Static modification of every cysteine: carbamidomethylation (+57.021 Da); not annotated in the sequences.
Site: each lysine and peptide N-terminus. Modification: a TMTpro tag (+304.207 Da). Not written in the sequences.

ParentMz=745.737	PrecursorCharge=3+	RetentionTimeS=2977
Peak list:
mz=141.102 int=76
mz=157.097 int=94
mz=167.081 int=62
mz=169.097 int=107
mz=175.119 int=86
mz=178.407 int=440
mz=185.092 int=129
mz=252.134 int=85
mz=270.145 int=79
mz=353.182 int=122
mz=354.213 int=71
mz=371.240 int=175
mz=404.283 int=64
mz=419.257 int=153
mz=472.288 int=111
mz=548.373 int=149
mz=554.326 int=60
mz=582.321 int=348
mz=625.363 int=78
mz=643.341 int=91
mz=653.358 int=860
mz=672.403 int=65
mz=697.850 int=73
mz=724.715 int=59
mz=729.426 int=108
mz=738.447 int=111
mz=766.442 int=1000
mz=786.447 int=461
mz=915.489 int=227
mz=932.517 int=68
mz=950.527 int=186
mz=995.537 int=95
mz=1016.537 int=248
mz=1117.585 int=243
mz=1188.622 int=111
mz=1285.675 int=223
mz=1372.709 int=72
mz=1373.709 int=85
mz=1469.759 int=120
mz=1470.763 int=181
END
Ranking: {"NYALPSPATTEGGSLTPVR": "high"}
Formula: C92[13C]7H160N24[15N]2O32
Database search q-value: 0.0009
Protein's organism: Homo sapiens
Measured neutral mass: 2234.189 Da
Ions assigned:
766.442: b4
653.358: b3
786.447: y8
582.321: b2
1016.537: y10
1117.585: y11
915.489: y9
1285.675: y13
950.527: b6
1470.763: y15 isotope
371.240: y3
419.257: b1
185.092: internal PS
353.182: internal PSPA
1469.759: y15
1188.622: y12
738.447: a4
472.288: y4
729.426: y7
169.097: internal PA
157.097: internal PS-CO
643.341: y13 2+
175.119: y1
252.134: internal PAT-H2O
1373.709: y14 isotope
270.145: internal PAT
625.363: a3
141.102: internal PA-CO
1372.709: y14
354.213: y3-NH3
932.517: b6-H2O
672.403: y6
167.081: internal PS-H2O
554.326: a2

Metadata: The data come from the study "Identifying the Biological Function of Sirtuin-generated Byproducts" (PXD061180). The sample derives from Homo sapiens. Experimental condition: strain: HCT116; material: cell lysate; extract: soluble fraction after 48-58 °C heat gradient; multiplexed treatments: water control, O-acetyl-ADP-ribose, ADP-ribose, nicotinamide, NAD, AMP (1 mM each). Proteins were digested with trypsin. Precursors were fragmented using HCD; instrument: Orbitrap Fusion Lumos.